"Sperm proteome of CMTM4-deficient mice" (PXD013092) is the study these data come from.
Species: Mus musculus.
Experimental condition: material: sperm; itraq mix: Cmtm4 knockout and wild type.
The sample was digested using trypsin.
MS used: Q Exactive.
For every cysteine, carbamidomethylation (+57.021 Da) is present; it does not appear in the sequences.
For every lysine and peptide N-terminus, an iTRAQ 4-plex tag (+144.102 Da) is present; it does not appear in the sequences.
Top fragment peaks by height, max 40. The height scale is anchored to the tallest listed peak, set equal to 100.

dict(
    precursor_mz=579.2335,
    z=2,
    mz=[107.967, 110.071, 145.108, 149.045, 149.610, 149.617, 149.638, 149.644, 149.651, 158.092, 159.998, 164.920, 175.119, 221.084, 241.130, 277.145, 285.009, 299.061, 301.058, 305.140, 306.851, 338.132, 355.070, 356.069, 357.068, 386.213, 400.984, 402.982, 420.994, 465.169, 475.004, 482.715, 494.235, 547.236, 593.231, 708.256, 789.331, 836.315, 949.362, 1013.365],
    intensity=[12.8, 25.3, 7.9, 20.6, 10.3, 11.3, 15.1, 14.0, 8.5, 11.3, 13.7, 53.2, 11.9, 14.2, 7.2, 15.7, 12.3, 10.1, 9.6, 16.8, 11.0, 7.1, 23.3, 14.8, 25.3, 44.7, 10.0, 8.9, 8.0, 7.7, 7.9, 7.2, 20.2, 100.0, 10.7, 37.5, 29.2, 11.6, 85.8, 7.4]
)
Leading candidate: CCQDQM(ox)R
Match confidence: 99%
Modifications: oxidation on M6
Calculated monoisotopic mass: 1156.4545 Da
Explained intensity: 39%
Backbone bonds with an ion: 6 of 6
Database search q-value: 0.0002
From protein: Tektin-5 (Tekt5, G5E8A8)
Protein positions: 224-230
Taxon: Mus musculus
Measured neutral mass: 1156.452 Da
Labelled peaks: 145.108 = cleaved tag, 158.092 = y1-17, 175.119 = y1, 277.145 = a1, 305.140 = b1, 386.213 = y3-64, 465.169 = b2, 547.236 = precursor-64^2+, 593.231 = b3, 708.256 = b4, 789.331 = y6-64, 836.315 = b5